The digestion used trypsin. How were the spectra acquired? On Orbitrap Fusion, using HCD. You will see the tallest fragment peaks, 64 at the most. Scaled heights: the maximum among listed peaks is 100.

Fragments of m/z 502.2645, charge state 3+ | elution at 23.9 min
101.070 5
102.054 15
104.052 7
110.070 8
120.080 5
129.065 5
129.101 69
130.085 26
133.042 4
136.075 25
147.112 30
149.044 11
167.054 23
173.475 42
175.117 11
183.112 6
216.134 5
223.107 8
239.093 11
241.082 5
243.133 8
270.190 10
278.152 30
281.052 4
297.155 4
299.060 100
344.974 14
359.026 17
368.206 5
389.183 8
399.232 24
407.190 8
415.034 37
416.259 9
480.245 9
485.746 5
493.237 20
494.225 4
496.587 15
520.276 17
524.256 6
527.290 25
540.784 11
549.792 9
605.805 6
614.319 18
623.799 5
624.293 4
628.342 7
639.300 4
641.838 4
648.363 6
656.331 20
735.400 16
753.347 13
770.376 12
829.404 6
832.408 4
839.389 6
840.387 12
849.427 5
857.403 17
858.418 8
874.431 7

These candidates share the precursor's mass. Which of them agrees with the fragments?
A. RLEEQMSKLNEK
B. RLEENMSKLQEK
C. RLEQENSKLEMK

Candidate C: RLEQENSKLEMK.

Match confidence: 99%
Explained peaks: {"147.11": "y1", "278.15": "y2", "407.19": "y3", "520.28": "y4", "648.36": "y5", "735.40": "y6", "368.21": "y6++", "270.19": "b2", "399.23": "b3", "527.29": "b4", "656.33": "b5", "770.38": "b6", "857.40": "b7", "549.79": "b9++", "614.32": "b10++", "129.10": "y1-H2O", "130.09": "y1-NH3", "389.18": "y3-H2O", "832.41": "y7-NH3", "639.30": "b5-NH3", "753.35": "b6-NH3", "839.39": "b7-H2O", "840.39": "b7-NH3", "540.78": "b9-H2O++", "605.81": "b10-NH3++", "829.40": "a7", "496.59": "prec-NH3+++", "101.07": "immonium Q", "102.05": "immonium E", "104.05": "immonium M"}